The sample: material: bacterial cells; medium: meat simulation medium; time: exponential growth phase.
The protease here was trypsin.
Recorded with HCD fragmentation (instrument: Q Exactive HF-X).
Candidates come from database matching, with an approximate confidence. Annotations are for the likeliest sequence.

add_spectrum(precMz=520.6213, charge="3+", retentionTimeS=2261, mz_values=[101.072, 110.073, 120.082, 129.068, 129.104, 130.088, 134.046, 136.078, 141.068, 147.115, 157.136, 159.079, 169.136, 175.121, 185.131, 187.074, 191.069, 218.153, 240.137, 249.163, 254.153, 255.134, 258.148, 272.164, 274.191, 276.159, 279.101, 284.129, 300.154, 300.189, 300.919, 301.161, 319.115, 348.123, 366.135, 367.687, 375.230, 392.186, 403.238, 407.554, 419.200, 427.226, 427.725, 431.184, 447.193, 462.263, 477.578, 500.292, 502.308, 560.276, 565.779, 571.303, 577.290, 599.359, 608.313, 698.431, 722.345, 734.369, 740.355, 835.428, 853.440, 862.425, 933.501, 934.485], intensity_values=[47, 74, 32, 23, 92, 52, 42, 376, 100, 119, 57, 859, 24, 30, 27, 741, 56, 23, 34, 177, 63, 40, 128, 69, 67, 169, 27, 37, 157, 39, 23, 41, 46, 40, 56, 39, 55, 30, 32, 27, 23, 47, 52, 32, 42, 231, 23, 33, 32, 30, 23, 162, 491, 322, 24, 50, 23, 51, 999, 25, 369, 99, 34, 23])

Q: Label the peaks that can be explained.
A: 175.12 y1 +R | 274.19 y2 +V | 403.24 y3 +E | 502.31 y4 +V | 599.36 y5 +P | 698.43 y6 +V | 571.30 b6 | 734.37 b7 +Y | 367.69 b7^2+ | 862.43 b8 +Q | 120.08 b2-17^2+ | 101.07 imm Q | 136.08 imm Y

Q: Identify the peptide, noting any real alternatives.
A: RVGGSNYQVPVEVR (prob. 0.99)
Probably co-isolated: DALYDSVEK/2 at m/z 520.26, with 147.12 y1 | 187.07 b2 | 276.16 y2 | 375.23 y3 | 462.26 y4 | 577.29 y5 | 740.36 y6 | 853.44 y7